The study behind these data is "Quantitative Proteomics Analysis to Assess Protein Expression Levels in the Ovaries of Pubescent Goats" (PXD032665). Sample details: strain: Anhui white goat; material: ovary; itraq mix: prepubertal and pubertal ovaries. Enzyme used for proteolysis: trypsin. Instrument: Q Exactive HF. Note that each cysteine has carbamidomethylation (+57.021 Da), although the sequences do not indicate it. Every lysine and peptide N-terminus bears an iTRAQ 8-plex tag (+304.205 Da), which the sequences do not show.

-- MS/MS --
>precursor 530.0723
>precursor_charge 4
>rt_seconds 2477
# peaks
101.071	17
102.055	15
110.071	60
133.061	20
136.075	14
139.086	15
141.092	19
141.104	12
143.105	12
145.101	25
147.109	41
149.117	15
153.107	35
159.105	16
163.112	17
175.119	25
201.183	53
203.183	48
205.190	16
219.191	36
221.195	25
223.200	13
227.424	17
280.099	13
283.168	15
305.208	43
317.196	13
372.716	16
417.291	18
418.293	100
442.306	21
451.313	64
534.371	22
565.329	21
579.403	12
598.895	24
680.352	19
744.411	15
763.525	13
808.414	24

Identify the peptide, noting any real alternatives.
LM(+15.99)DQLEALKK (0.99)

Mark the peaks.
451.313 = y1+ +K | 442.306 = y2++ +K | 534.371 = y4++ +AL | 598.895 = y5++ +E | 418.293 = b1+ +L | 565.329 = b2+ +M(+15.99) | 680.352 = b3+ +D | 808.414 = b4+ +Q | 744.411 = b4-CH4SO+ | 101.071 = imm. Q | 102.055 = imm. E | 305.208 = tag ion